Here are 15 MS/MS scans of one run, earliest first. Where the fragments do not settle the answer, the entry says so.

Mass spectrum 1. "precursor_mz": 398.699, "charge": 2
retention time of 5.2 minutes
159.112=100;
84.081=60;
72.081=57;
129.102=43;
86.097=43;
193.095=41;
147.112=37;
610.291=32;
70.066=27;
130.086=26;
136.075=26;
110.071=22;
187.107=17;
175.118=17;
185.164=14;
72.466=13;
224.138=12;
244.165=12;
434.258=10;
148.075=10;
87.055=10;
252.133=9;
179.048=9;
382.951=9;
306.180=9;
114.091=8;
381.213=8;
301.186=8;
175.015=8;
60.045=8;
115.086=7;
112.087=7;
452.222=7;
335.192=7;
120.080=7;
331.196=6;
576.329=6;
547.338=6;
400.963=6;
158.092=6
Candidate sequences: not identified

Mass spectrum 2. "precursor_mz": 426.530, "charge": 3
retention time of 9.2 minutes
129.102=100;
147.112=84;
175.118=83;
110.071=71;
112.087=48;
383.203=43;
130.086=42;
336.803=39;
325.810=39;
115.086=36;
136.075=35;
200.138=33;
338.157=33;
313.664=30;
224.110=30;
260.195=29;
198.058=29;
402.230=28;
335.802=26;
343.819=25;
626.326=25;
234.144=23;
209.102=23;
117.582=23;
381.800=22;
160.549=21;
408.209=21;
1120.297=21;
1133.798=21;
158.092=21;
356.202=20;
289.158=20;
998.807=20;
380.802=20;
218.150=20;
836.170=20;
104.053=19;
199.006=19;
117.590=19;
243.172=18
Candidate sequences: unknown

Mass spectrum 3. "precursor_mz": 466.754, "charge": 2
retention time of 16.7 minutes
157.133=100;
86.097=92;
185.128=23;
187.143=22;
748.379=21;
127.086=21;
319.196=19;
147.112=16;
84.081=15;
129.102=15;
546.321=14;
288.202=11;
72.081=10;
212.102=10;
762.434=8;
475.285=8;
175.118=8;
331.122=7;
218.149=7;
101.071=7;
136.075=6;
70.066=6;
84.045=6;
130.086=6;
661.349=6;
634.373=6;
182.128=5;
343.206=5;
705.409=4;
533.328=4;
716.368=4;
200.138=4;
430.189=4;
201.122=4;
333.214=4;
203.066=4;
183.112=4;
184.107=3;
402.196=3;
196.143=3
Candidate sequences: {"ALSDAGVTAK": "high"}
Calculated monoisotopic mass: 931.4975 Da
Protein: Chaperone protein DnaK (dnaK, A0A0K2GDF1)
Matched peaks: 72.081 is imm. V | 84.081 is imm. K-NH3 | 86.097 is imm. L/I | 129.102 is y1-H2O | 130.086 is y1-NH3 | 147.112 is y1 | 157.133 is a2 | 185.128 is b2 | 200.138 is y2-H2O | 201.122 is y2-NH3 | 203.066 is internal SD | 218.149 is y2 | 319.196 is y3 | 331.122 is internal SDAG | 475.285 is y5 | 546.321 is y6 | 661.349 is y7 | 748.379 is y8

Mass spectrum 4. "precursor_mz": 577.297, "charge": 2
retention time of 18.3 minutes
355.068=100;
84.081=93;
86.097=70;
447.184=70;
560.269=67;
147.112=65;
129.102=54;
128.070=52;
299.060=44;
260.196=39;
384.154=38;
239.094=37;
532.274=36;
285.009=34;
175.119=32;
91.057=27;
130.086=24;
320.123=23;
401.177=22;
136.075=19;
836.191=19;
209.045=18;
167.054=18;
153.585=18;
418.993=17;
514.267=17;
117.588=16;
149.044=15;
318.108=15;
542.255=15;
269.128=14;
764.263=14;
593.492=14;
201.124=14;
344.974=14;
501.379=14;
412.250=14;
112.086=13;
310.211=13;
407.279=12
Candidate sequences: none found

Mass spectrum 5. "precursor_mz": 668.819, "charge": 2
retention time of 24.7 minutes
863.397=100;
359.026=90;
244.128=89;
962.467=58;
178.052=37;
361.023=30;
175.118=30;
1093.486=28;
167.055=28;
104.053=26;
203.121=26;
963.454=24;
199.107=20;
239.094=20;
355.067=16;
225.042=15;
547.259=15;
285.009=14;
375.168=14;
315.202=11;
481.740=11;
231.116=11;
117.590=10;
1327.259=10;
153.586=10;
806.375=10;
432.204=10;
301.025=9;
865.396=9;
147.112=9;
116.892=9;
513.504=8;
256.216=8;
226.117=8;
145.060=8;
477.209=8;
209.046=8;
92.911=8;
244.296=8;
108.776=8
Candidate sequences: {"SGVMVGENEMKR": "high"}
Calculated monoisotopic mass: 1335.6275 Da
Protein: Putative Peptidylprolyl isomerase (NITMOv2_4629, A0A0K2GJ80)
Matched peaks: 104.053 is imm. M | 145.060 is b2 | 175.118 is y1 | 203.121 is internal VM-CO | 226.117 is b3-H2O | 231.116 is internal VM | 244.128 is b3 | 375.168 is b4 | 432.204 is y7²⁺ | 481.740 is y8²⁺ | 547.259 is y9²⁺ | 806.375 is y6 | 863.397 is y7 | 962.467 is y8

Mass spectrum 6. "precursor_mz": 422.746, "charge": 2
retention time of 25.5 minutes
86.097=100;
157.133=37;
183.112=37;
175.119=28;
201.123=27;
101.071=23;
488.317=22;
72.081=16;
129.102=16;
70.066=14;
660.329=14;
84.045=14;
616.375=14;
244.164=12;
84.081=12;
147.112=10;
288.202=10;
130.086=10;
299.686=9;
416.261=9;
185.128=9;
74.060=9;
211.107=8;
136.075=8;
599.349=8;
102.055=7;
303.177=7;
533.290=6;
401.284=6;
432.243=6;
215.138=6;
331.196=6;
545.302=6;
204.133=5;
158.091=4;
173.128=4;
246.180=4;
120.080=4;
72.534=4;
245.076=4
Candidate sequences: {"EVQSLIR": "fairly high"}
Calculated monoisotopic mass: 843.4814 Da
Protein: DUF4340 domain-containing protein (NITMOv2_1172, A0A0K2G9H5)
Matched peaks: 72.081 is imm. V | 84.045 is imm. E-H2O | 86.097 is imm. L/I | 101.071 is imm. Q | 102.055 is a1 | 158.091 is y1-NH3 | 175.119 is y1 | 201.123 is a2 | 211.107 is b2-H2O | 288.202 is y2 | 299.686 is y5-H2O²⁺ | 401.284 is y3 | 488.317 is y4 | 599.349 is y5-NH3 | 616.375 is y5
Further peaks fit a co-eluting peptide: ALDELGAR [z=2] - 185.128 is b2 | 303.177 is y3 | 416.261 is y4 | 545.302 is y5 | 660.329 is y6

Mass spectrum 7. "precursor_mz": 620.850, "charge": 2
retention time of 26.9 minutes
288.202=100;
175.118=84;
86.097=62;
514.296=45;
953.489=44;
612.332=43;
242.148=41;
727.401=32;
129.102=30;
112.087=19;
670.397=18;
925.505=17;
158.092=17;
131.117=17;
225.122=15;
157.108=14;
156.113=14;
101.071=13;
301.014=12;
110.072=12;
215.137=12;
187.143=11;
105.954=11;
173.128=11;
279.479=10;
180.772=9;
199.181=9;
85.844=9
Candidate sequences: {"RLQTVEPEIR": "medium"}
Matched peaks: 86.097 is imm. L/I | 101.071 is imm. Q | 112.087 is imm. R-NH3 | 157.108 is y1-H2O | 158.092 is y1-NH3 | 175.118 is y1 | 242.148 is internal LQ | 288.202 is y2 | 514.296 is y4 | 612.332 is precursor-NH3²⁺ | 727.401 is b6 | 925.505 is a8 | 953.489 is b8

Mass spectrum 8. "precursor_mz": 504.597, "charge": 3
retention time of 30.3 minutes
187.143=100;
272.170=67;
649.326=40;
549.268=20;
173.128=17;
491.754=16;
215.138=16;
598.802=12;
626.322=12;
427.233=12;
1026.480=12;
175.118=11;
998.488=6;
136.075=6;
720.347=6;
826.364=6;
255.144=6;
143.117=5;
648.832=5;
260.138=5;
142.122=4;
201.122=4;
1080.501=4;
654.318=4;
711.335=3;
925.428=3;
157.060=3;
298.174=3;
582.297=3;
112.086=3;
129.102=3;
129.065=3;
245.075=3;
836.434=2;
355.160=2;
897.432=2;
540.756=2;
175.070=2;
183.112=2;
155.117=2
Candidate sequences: unknown

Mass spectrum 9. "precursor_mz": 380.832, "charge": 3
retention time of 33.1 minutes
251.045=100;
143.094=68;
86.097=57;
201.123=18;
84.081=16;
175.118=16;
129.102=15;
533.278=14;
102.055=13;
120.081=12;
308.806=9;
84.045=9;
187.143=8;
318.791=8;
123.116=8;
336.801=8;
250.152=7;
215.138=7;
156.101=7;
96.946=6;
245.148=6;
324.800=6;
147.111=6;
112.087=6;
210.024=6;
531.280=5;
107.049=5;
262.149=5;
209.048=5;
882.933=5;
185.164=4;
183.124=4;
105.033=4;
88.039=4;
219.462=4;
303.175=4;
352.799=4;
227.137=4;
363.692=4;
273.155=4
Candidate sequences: none found

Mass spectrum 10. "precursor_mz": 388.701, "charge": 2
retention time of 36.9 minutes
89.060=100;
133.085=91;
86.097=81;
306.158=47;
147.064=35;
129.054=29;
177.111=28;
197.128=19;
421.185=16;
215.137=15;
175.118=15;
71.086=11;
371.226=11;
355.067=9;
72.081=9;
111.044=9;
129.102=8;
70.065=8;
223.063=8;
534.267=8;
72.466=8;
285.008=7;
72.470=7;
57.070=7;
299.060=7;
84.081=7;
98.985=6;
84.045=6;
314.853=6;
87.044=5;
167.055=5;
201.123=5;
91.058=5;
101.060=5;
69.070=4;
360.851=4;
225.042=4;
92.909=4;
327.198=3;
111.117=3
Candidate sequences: not identified

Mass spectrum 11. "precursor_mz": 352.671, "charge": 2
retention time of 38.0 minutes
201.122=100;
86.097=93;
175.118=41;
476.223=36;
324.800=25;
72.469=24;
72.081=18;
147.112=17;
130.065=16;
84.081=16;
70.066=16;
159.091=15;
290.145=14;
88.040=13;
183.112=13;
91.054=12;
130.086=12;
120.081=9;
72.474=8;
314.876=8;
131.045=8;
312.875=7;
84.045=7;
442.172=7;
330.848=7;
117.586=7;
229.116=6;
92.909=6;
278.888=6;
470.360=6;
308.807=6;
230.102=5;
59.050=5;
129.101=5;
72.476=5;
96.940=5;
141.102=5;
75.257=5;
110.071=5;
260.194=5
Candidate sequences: unidentified

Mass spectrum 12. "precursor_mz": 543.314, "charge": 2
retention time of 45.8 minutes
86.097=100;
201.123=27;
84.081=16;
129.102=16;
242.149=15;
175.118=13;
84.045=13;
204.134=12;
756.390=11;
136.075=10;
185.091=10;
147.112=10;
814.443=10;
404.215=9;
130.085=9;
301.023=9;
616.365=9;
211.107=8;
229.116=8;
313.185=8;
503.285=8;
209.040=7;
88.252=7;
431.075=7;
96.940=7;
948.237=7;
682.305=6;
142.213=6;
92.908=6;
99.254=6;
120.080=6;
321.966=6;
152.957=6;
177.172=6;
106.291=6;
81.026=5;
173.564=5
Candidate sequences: {"EVLQLVAEGK": "fairly high"}
Calculated monoisotopic mass: 1084.6128 Da
Protein: Response regulator, LuxR family (NITMOv2_2538, A0A0K2GDC7)
Matched peaks: 84.045 is imm. E-H2O | 84.081 is imm. K-NH3 | 86.097 is imm. L/I | 129.102 is y1-H2O | 130.085 is y1-NH3 | 147.112 is y1 | 201.123 is a2 | 204.134 is y2 | 211.107 is b2-H2O | 229.116 is b2 | 242.149 is internal LQ | 404.215 is y4 | 503.285 is y5 | 616.365 is y6

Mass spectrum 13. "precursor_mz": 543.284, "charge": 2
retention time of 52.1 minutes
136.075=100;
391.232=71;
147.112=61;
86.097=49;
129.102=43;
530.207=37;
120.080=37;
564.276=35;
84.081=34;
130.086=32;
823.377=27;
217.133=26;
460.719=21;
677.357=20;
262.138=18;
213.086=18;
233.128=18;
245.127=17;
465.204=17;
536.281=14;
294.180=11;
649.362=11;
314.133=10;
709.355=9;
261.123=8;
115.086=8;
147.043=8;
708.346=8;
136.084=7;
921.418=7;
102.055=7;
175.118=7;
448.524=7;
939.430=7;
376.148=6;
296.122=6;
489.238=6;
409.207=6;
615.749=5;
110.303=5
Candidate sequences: no reliable match

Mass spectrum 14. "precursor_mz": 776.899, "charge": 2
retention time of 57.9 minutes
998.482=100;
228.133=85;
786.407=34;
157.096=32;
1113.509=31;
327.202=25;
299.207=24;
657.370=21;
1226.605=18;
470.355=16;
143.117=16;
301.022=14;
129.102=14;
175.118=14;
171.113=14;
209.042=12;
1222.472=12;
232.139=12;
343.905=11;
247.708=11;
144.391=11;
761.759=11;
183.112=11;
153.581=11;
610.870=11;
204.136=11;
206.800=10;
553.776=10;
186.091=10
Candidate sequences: {"GVAVIDPDEGPLASGR": "high"}
Calculated monoisotopic mass: 1551.7893 Da
Protein: Coenzyme A biosynthesis bifunctional protein CoaBC (coaBC, A0A0K2GCB7)
Matched peaks: 129.102 is a2 | 143.117 is internal VA-CO | 157.096 is b2 | 171.113 is internal VA | 175.118 is y1 | 228.133 is b3 | 232.139 is y2 | 299.207 is a4 | 327.202 is b4 | 657.370 is y7 | 786.407 is y8 | 998.482 is y10 | 1113.509 is y11 | 1226.605 is y12

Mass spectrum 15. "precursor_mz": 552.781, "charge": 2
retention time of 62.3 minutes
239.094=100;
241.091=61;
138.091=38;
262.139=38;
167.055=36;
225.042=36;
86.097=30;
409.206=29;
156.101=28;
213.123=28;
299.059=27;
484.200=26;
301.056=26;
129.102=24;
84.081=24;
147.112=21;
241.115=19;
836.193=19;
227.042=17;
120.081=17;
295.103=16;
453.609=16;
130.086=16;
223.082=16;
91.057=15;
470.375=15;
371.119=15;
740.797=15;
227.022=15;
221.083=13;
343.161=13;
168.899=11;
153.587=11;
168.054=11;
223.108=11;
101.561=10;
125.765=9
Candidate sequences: no peptide assigned

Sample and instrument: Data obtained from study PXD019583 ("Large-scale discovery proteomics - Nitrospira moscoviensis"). Taxon: Nitrospira moscoviensis. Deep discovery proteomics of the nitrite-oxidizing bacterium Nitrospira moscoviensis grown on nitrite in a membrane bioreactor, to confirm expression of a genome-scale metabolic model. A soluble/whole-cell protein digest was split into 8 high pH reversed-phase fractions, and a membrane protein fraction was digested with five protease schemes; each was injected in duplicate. Conditions of this sample: run type: fraction series; strain: M-1; genome: NZ_CP011801.1; material: cells; medium: NOB mineral salts medium with nitrite; setting: membrane bioreactor, steady state; extract: soluble protein fraction, high pH reversed-phase fractionated; fraction: high pH fraction 2. The peptides result from digestion with trypsin. Acquired on Q Exactive.